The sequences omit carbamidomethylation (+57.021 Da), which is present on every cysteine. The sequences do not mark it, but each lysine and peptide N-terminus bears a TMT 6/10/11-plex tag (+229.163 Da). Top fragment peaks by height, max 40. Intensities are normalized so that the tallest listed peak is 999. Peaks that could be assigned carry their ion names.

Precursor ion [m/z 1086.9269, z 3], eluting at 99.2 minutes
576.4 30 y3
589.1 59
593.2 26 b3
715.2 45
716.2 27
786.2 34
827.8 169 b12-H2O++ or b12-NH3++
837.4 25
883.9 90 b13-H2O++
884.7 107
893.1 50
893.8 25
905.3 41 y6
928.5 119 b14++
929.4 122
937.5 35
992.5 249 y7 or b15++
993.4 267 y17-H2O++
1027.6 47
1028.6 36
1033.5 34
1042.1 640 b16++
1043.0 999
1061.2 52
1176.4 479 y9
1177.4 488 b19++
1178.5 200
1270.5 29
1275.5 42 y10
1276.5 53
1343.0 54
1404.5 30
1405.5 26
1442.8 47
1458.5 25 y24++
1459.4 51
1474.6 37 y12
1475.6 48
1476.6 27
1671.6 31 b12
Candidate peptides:
1. LHIPWSYEDSLTIAQVPSSTDISLK (0.90)
Modified residues: only the fixed ones
Molecular formula: C143[13C]8H238N32[15N]2O45
Bond coverage: 9 of 24
From protein: GPI inositol-deacylase (Pgap1, Q3UUQ7)
Species: Mus musculus
Measured neutral mass: 3257.759 Da

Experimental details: The analysed material came from Mus musculus. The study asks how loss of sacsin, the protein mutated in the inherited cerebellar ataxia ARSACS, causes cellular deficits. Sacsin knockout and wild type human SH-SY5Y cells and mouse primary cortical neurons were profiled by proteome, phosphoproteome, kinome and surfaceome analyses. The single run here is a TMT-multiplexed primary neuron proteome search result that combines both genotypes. Proteolytic enzyme: trypsin. The fragments were produced by CID. Fragments were measured at unit resolution, so match them within 0.5 m/z.